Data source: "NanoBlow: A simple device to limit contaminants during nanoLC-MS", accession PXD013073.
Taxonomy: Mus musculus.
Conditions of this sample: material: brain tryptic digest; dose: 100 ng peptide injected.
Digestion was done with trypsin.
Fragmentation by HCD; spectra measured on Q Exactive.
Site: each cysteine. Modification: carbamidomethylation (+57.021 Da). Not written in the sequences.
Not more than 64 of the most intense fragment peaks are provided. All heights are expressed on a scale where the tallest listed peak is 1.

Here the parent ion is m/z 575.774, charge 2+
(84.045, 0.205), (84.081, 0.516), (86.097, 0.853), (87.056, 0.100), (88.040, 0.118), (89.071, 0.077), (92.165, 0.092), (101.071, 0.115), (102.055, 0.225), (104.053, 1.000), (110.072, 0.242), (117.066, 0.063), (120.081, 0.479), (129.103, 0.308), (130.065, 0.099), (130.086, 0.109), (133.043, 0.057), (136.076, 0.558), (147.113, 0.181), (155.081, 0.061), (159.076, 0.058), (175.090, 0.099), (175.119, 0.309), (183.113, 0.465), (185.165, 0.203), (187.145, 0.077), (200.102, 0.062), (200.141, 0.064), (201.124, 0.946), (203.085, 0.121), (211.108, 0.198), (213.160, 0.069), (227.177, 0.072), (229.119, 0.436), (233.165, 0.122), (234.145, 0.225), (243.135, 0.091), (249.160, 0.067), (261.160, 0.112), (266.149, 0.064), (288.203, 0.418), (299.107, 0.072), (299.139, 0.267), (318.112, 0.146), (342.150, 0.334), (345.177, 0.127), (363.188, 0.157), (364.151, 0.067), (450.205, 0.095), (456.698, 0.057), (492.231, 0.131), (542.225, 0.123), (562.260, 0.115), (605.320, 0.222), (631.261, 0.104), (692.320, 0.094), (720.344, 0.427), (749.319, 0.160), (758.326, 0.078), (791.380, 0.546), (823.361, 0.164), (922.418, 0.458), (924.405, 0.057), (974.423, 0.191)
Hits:
1. EVMADLEESK (99%)
Chemical formula: C47H79N11O20S
Explained intensity: 59%
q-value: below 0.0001
Protein: AMP deaminase 2 (Ampd2, Q9DBT5)
Position in protein: 470-479
Organism: Mus musculus
Measured neutral mass: 1149.533 Da
Matched peaks:
ion	m/z
imm(E-H2O)	84.05
imm(K-NH3)	84.08
imm(L/I)	86.10
imm(D)	88.04
a1	102.06
imm(M)	104.05
y1-H2O	129.10
y1-NH3	130.09
y1	147.11
int. MA-CO	175.09
a2	201.12
int. MA	203.09
b2-H2O	211.11
b2	229.12
y2	234.15
int. LE	243.14
int. MAD	318.11
b3-H2O	342.15
y3-H2O	345.18
y3	363.19
y4	492.23
y5	605.32
y6	720.34
y7	791.38
y8	922.42